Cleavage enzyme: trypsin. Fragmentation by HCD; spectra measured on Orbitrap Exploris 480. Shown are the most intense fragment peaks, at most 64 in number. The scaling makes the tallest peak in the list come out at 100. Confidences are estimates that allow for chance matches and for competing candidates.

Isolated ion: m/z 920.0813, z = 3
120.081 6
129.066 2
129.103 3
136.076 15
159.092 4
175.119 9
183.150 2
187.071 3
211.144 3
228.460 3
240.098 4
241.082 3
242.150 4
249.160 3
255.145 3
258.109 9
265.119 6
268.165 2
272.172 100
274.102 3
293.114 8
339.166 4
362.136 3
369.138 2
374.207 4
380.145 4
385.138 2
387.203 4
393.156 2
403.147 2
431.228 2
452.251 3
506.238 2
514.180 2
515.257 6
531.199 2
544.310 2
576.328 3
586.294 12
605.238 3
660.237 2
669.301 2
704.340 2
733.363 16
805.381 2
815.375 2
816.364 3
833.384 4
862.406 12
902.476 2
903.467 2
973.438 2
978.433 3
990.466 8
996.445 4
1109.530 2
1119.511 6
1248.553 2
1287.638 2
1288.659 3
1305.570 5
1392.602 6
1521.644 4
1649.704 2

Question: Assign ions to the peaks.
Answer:
mz,ion
175.119,y1+
272.172,y2+
387.203,y3+
515.257,y4+
586.294,y5+
733.363,y6+
862.406,y7+
990.466,y8+
1119.511,y9+
1248.553,y10+
1305.570,y11+
1392.602,y12+
1521.644,y13+
1649.704,y14+
293.114,b2+
380.145,b3+
833.384,b7+
996.445,b8+
1109.530,b9+
255.145,y2-NH3+
973.438,y8-NH3+
362.136,b3-H2O+
605.238,b5-H2O+
815.375,b7-H2O+
978.433,b8-H2O+
265.119,a2+
183.150,internal PL-CO
187.071,internal GE
211.144,internal PL
240.098,internal QE-H2O
242.150,internal IQ
258.109,internal QE
268.165,internal GPL
274.102,internal ESG
374.207,internal PLY
403.147,internal ESGE
431.228,internal GPLY
120.081,immonium F
136.076,immonium Y
159.092,immonium W

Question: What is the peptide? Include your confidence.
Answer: YESWGPLYIQESGEEQEFAQDPR - 99%

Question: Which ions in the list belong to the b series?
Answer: b2, b3, b7, b8 and b9.